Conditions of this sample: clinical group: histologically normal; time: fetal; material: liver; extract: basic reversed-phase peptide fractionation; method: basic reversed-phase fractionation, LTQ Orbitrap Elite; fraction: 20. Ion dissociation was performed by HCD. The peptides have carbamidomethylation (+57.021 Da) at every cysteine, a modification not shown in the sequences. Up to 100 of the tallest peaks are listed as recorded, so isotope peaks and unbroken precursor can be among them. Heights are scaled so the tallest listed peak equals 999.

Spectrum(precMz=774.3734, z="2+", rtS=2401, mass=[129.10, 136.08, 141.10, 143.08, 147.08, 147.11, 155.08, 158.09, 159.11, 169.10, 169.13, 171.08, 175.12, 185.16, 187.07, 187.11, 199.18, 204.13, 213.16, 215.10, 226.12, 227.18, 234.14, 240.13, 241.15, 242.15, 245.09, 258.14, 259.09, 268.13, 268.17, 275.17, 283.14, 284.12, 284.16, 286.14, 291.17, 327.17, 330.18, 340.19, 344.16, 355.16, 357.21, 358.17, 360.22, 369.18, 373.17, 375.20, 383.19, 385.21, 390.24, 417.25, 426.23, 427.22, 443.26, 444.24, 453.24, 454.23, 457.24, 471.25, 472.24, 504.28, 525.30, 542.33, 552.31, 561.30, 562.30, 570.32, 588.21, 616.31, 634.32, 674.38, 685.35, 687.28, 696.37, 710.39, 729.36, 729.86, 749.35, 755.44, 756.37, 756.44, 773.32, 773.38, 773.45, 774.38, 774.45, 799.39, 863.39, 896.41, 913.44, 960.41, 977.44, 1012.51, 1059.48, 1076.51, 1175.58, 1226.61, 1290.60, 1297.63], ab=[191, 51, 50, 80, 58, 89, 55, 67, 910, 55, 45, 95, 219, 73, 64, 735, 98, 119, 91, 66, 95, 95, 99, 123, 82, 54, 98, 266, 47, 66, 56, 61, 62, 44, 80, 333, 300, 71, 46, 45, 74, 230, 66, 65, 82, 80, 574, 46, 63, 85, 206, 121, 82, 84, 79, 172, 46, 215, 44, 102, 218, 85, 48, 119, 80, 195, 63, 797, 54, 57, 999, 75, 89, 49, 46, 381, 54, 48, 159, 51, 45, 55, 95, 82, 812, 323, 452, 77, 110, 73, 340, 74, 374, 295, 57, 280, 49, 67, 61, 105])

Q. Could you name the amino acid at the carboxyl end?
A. K (lysine).

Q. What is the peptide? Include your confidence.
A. SVADVVNNDPM[Oxidation]VGSK, probability 0.99

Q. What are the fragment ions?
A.
y1 147.11
y2 234.14
y3 291.17
y4 390.24
y6 634.32
y7 749.35
y8 863.39
y9 977.44
y10 1076.51
y11 1175.58
y12 1290.60
b2 187.11
b3 258.14
b4 373.17
b5 472.24
b7 685.35
b8 799.39
y1-H2O 129.10
y6-CH4SO 570.32
y6-H2O 616.31
y9-CH4SO 913.44
y9-NH3 960.41
y10-CH4SO 1012.51
y10-NH3 1059.48
y12-CH4SO 1226.61
y13-CH4SO 1297.63
b2-H2O 169.10
b3-H2O 240.13
b4-H2O 355.16
b5-H2O 454.23
b9-H2O 896.41
a2 159.11
a5 444.24
internal AD 187.07
internal DV 215.10
internal PM[Oxidation] 245.09
internal VAD 286.14
internal PM[Oxidation]V 344.16
internal VADV 385.21

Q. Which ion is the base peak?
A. Assignment for m/z 634.32: y6, i.e. the last 6 residues (PMVGSK), charge 1+.

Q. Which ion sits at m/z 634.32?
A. The ion at m/z 634.32 is y6, corresponding to the last 6 residues (PMVGSK), charge 1+.

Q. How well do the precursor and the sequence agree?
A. The error is +1.6 ppm, given a calculated m/z of 774.3721.

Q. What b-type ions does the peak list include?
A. b2, b3, b4, b5, b7 and b8.